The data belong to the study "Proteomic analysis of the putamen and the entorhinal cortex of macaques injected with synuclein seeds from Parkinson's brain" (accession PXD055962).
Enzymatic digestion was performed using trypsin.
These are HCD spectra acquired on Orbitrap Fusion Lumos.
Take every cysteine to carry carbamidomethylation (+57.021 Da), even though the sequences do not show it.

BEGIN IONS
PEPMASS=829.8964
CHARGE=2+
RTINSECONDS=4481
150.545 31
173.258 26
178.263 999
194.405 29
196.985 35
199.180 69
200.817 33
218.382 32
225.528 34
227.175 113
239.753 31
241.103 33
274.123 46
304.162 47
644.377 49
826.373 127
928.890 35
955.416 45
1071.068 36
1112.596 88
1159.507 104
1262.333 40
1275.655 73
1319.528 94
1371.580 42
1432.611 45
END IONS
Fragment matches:
304.162  y2
826.373  y6
955.416  y7
1159.507  y9
1319.528  y10
1432.611  y11
227.175  b2
199.180  a2
Candidate: ILLCGFEPFYDER
Confidence: firm, 99%
Formula: C77H111N17O22S
Calculated mass: 1657.7810 Da
Precursor error: -1.7 ppm
Explained intensity: 28%
Protein match: Calcium/calmodulin-dependent protein kinase type IV (CAMK4, A0A096N9Y8)
Residues: 374-386
Specificity: one end was not made by the enzyme
Residues the ladder does not order: G5-F6, P8-D11, E12-R13